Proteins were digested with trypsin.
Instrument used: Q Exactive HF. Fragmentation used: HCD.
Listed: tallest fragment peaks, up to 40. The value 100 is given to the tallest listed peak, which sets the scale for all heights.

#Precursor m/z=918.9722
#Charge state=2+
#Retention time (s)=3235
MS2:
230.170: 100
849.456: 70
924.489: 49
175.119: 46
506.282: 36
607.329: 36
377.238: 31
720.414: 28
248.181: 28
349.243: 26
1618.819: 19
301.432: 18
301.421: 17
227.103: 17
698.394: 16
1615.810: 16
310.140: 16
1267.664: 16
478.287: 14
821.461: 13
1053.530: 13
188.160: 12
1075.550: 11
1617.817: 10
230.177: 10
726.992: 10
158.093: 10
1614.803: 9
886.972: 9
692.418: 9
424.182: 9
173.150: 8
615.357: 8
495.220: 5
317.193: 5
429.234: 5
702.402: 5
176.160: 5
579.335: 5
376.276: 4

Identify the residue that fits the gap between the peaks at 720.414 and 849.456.
The spacing comes out at 129.042. That corresponds to glutamate (E), residue mass 129.043.

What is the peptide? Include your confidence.
[TMT6plex]-FETLEPEM[Oxidation]NALAAR - 0.99

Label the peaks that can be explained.
y1-NH3: 158.093
y1: 175.119
int EP: 227.103
intact tag: 230.170
y3: 317.193
a1: 349.243
b1: 377.238
a2: 478.287
b2: 506.282
a3: 579.335
b3: 607.329
y6: 615.357
a4: 692.418
y7-CH4SO: 698.394
b4-H2O: 702.402
b4: 720.414
a5: 821.461
b5: 849.456
parent-CH4SO^2: 886.972
y9-CH4SO: 924.489
y10-CH4SO: 1053.530
b7: 1075.550
y12-CH4SO: 1267.664